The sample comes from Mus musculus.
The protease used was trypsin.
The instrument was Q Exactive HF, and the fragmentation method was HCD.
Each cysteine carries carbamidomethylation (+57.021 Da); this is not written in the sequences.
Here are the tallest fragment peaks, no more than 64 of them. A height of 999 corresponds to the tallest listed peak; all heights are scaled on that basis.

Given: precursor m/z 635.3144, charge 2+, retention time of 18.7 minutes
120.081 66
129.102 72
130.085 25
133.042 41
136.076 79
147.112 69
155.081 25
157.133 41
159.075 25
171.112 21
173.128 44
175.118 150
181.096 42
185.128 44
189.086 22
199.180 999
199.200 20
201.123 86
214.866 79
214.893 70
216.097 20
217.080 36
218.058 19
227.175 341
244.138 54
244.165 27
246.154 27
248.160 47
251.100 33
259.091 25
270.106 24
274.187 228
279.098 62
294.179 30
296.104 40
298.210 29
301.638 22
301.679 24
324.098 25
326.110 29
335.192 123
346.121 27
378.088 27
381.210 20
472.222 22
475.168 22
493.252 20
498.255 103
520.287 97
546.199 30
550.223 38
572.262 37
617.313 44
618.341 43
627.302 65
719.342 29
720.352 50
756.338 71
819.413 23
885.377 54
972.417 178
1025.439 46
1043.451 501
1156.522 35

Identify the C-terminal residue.
K = lysine.

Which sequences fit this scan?
LIASEEEYSTK
Est. probability: 99%

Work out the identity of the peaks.
199.180 (a2); 1043.451 (y9); 227.175 (b2); 972.417 (y8); 335.192 (y3); 498.255 (y4); 136.076 (imm Y); 129.102 (y1-H2O); 756.338 (y6); 147.112 (y1); 627.302 (y5); 885.377 (y7); 248.160 (y2); 1025.439 (y9-H2O); 185.128 (int(IA)); 157.133 (int(IA-CO)); 217.080 (int(SE)); 1156.522 (y10); 251.100 (int(YS)); 298.210 (b3); 346.121 (int(SEE)); 259.091 (int(EE)); 159.075 (int(AS)); 130.085 (y1-NH3); 189.086 (int(ST)); 475.168 (int(SEEE))

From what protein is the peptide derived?
Isoform 2 of Tropomyosin beta chain (Tpm2, P58774-2), residues 207 to 217.

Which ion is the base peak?
m/z 199.180 = a2; the first 2 residues (LI), charge 1+, minus CO.

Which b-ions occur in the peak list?
b2 and b3.